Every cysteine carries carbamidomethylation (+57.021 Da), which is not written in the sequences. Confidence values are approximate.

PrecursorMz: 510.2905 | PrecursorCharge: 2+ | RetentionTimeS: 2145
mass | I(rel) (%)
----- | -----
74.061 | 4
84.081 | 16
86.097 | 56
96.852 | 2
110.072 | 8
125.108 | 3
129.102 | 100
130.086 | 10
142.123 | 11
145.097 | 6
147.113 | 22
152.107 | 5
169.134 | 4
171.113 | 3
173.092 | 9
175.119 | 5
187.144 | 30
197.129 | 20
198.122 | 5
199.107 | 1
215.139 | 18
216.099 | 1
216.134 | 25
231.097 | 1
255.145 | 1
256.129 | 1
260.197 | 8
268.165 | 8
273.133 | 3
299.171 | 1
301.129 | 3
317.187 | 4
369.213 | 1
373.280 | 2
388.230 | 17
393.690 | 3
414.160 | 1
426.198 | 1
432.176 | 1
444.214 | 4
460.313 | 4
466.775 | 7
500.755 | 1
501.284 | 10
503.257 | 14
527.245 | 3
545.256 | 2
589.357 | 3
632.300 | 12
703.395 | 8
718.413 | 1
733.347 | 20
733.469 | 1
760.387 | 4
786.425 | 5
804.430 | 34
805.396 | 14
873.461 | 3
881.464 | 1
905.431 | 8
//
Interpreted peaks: {"y1": 147.113, "y2": 260.197, "y3": 373.280, "y4": 460.313, "y5": 589.357, "y6": 703.395, "y8^2": 466.775, "b2": 216.134, "b7": 760.387, "b8": 873.461, "y1-H2O": 129.102, "y1-NH3": 130.086, "y7-H2O": 786.425, "b2-H2O": 198.122, "b2-NH3": 199.107, "b3-H2O": 299.171, "parent-H2O^2": 501.284, "int(TNES)": 432.176, "T immonium": 74.061, "K-NH3 immonium": 84.081, "L/I immonium": 86.097}
Match: SKTNESLLK, 99%
Modified residues: none; Chemical formula: C43H78N12O16; Monoisotopic mass: 1018.5659 Da; Error: +0.6 ppm; Explained intensity: 51%; Bond coverage: 8 of 8; Protein: 5-aminovalerate aminotransferase DavT (davT, Q9I6M4); Residues: 2-10; Neutral mass: 1018.566 Da
Another precursor seems to contribute: LTATEDAAAR/2 at m/z 509.76, with y1 175.119, b2 215.139, y4 388.230, y5 503.257, y6 632.300, y7 733.347, y9 905.431

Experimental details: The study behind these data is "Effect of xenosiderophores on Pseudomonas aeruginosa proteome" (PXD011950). The sample originates from Pseudomonas aeruginosa PAO1. The study asks how Pseudomonas aeruginosa changes its proteome when it senses siderophores made by other microbes (xenosiderophores). PAO1 was grown under iron starvation with or without different xenosiderophores, and cell lysates were analysed by shotgun proteomics in biological triplicates. Conditions of this sample: strain: PAO1; material: cell lysate; medium: iron-starvation medium. Enzyme used for proteolysis: trypsin. What were the spectra measured on? Q Exactive.